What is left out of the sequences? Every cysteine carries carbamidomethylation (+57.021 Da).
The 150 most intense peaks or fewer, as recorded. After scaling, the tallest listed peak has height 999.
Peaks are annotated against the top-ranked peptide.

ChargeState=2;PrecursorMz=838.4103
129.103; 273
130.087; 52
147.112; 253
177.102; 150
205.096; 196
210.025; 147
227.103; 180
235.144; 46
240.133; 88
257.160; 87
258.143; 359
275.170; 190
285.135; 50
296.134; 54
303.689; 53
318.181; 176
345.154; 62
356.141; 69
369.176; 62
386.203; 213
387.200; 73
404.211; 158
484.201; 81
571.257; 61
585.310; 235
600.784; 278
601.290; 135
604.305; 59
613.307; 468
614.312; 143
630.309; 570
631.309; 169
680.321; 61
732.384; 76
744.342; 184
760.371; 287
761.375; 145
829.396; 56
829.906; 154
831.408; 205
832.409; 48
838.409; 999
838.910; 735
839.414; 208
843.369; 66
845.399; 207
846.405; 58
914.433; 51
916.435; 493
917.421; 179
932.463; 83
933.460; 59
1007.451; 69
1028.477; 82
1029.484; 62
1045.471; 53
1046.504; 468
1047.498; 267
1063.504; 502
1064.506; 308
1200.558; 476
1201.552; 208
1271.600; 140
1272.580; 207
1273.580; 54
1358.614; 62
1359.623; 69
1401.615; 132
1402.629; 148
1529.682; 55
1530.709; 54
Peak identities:
147.112: y1
275.170: y2
404.211: y3
630.309: y5
744.342: y6
845.399: y7
916.435: y8
1063.504: y9
1200.558: y10
600.784: y10²⁺
1271.600: y11
1358.614: y12
205.096: b2
318.181: b3
613.307: b6
760.371: b7
831.408: b8
932.463: b9
1046.504: b10
1272.580: b12
1401.615: b13
1529.682: b14
129.103: y1-H2O
130.087: y1-NH3
257.160: y2-H2O
258.143: y2-NH3
386.203: y3-H2O
1045.471: y9-H2O
387.200: b4-H2O
914.433: b9-H2O
1028.477: b10-H2O
177.102: a2
585.310: a6
732.384: a7
829.396: parent-H2O²⁺
829.906: parent-NH3²⁺
838.409: parent²⁺
227.103: int PE
285.135: int HF
296.134: int SAH
356.141: int PEE
484.201: int PEEQ
601.290: y10²⁺ iso1
614.312: b6 iso1
631.309: y5 iso1
761.375: b7 iso1
832.409: b8 iso1
838.910: parent²⁺ iso1
839.414: parent²⁺ iso2
846.405: y7 iso1
933.460: b9 iso1
1029.484: b10-H2O iso1
1047.498: b10 iso1
1064.506: y9 iso1
1201.552: y10 iso1
1273.580: b12 iso1
1359.623: y12 iso1
1402.629: b13 iso1
Best candidate: GFLSAHFATNPEEQK - 99%
Molecular formula: C75H110N20O24
Theoretical neutral mass: 1674.8002 Da
Precursor error: +3.5 ppm
Intensity explained: 92%
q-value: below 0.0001
Source protein: Chaperonin GroEL (groEL, A0A9R0U687)
Residues: 196-210
Taxon: Amycolatopsis mediterranei
Order taken from the database: G1-F2, P11-E12

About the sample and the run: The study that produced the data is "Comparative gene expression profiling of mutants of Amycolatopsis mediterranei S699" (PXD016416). Taxon: Amycolatopsis mediterranei S699. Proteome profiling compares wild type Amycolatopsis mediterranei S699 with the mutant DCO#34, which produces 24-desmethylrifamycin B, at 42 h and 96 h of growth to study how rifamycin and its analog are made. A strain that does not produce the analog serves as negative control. Recorded for this sample: material: cells. Proteins were proteolysed with trypsin. The spectra were recorded on Q Exactive.